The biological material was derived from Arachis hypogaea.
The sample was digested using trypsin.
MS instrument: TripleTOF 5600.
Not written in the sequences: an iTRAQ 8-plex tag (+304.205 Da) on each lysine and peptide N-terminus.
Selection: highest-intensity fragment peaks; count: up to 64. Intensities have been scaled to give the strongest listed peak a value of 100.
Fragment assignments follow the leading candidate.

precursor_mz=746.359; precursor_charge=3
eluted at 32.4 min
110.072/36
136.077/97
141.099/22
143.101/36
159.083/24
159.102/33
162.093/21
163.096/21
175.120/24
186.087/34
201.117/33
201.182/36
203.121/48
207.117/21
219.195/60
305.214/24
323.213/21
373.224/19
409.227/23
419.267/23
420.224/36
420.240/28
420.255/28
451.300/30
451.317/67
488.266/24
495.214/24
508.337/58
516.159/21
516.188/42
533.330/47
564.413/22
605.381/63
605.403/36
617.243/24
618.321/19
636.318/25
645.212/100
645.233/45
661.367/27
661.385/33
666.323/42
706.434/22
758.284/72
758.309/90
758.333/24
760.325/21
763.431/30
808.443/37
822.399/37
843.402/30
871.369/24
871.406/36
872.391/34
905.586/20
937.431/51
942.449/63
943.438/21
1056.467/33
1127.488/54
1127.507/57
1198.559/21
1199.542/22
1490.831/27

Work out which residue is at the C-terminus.
R = arginine.

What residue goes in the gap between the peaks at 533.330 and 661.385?
The distance between the peaks is 128.055, which fits the residue mass of glutamine (Q), 128.059.

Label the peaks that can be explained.
immonium Y: 136.077
y1: 175.120
whole tag: 305.214
y3: 409.227
b1: 420.240
b2: 533.330
b3: 661.385
y5: 666.323
b4: 808.443
y7: 822.399
y8: 937.431
y10: 1198.559

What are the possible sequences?
DLQFSGSNFDGVEQYAR
P(correct): 99%

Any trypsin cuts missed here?
No.

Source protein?
Inositol polyphosphate-related phosphatase domain-containing protein (Ahy_B05g073776, A0A444YWZ2), residues 1242 to 1258.

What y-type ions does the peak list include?
y1, y3, y5, y7, y8 and y10.

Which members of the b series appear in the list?
b1, b2, b3 and b4.